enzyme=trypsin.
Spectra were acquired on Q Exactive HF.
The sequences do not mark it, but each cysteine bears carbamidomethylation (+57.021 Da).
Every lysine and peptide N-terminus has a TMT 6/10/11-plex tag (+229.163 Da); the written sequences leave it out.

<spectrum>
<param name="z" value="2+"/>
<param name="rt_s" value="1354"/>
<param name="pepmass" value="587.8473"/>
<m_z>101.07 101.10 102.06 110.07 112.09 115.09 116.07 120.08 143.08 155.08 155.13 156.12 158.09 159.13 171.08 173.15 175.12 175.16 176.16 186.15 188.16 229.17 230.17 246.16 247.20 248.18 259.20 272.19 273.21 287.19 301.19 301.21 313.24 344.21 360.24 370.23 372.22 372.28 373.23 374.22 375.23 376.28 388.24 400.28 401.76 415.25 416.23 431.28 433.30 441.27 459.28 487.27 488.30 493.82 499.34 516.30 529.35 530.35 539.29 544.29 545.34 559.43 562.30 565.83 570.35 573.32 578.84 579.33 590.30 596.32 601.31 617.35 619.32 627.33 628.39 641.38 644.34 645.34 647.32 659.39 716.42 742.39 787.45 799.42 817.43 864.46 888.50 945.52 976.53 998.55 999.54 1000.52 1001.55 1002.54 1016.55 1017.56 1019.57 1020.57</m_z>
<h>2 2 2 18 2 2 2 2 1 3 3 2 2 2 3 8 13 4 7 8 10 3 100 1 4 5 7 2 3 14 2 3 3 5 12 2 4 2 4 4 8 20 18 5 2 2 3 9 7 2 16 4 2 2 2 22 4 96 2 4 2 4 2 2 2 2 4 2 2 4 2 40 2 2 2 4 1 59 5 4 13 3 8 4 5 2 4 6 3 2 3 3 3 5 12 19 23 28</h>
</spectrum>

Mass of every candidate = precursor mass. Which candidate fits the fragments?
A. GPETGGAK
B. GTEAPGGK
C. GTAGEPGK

C
Matching the b and y ions to the spectrum gives 4 for A, 8 for B and 14 for C.

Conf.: confident
Fragment annotation: y1 +K = 376.28, y2 +G = 433.30, y3 +P = 530.35, y4 +E = 659.39, y5 +G = 716.42, y6 +A = 787.45, y7 +T = 888.50, b1 +G = 287.19, b2 +T = 388.24, b3 +A = 459.28, b4 +G = 516.30, b5 +E = 645.34, b6 +P = 742.39, b7 +G = 799.42, y4-18 = 641.38, b2-18 = 370.23, b3-18 = 441.27, b5-18 = 627.33, a1 = 259.20, a2 = 360.24, a3 = 431.28, a4 = 488.30, a5 = 617.35, precursor-18(2+) = 578.84, precursor-17(2+) = 579.33, int PG = 155.08, imm(E) = 102.06, cleaved tag = 230.17